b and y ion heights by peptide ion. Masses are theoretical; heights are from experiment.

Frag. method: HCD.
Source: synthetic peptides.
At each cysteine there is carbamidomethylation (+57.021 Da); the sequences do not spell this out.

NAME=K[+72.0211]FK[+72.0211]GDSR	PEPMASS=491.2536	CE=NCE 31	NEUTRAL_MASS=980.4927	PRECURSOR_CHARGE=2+
# m/z	rel. int.	Annotation
175.119	16	y1
262.151	88	y2
303.168	1	b4++
317.661	5	y5++
348.192	23	b2
377.178	5	y3
391.196	7	y6++
434.199	52	y4
548.308	22	b3
605.329	1	b4
634.315	100	y5
720.356	6	b5
781.384	59	y6
807.388	1	b6

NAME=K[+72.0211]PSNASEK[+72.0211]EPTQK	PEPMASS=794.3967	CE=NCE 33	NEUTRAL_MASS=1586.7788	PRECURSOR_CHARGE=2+
# m/z	rel. int.	Annotation
147.113	18	y1
275.171	12	y2
298.176	26	b2
376.219	13	y3
385.208	20	b3
473.272	100	y4
499.251	15	b4
570.288	13	b5
602.314	14	y5
694.339	34	y12++
802.430	20	y6
931.473	13	y7
986.479	7	b8
1018.505	43	y8
1089.542	27	y9
1115.521	22	b9
1203.585	19	y10
1290.617	37	y11
1313.622	3	b11
1387.670	27	y12

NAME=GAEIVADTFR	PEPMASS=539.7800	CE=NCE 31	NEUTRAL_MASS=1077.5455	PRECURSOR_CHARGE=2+
# m/z	rel. int.	Annotation
129.066	69	b2
175.119	18	y1
258.108	76	b3
322.187	5	y2
354.687	2	y6++
371.193	19	b4
411.229	2	y7++
423.235	33	y3
470.261	4	b5
538.262	27	y4
541.298	1	b6
609.299	76	y5
656.325	1	b7
708.367	100	y6
757.373	1	b8
821.452	31	y7
950.494	10	y8

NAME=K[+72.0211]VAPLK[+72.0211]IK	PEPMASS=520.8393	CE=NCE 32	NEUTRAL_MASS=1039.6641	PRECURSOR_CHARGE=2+
# m/z	rel. int.	Annotation
147.113	46	y1
260.197	4	y2
300.192	24	b2
371.229	27	b3
460.313	14	y3
573.397	4	y4
581.366	1	b5
670.450	55	y5
741.487	100	y6
781.482	3	b6
840.555	14	y7